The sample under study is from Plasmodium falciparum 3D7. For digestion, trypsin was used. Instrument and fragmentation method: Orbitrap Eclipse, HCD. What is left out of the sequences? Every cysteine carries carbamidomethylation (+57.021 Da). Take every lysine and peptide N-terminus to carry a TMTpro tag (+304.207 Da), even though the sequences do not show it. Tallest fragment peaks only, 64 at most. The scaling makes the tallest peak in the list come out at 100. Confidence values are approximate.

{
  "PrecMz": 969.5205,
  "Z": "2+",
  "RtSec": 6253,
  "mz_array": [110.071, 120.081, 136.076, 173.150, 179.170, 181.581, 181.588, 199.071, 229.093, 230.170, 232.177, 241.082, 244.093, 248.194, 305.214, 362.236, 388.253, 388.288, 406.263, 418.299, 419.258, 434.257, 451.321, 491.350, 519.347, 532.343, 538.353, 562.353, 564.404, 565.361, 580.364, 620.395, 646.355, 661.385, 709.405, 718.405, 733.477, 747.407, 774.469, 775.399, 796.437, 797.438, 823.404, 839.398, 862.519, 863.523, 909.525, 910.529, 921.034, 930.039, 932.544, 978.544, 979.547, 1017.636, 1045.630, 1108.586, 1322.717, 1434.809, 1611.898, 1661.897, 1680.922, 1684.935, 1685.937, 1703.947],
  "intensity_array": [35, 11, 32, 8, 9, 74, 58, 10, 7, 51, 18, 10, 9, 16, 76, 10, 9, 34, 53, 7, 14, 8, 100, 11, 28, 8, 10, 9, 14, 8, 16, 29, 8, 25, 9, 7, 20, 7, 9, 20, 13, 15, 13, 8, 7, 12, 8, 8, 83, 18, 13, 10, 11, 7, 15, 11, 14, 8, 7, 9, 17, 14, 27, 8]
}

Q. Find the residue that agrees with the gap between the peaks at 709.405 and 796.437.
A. Spacing 87.032 -> serine (S), residue mass 87.032.

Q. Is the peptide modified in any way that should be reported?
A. Yes, as follows: phosphorylation on S6.

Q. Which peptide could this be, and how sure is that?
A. TITLES(+79.97)LSEEK (99%)

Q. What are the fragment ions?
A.
305.214,cleaved tag
406.263,b1
451.321,y1
491.350,a2
519.347,b2
562.353,y2-H2O
580.364,y2
620.395,b3
709.405,y3
733.477,b4
796.437,y4
862.519,b5
909.525,y5
910.529,y5+i
978.544,y6-H3PO4
979.547,y6-H3PO4+i
1434.809,y10-H3PO4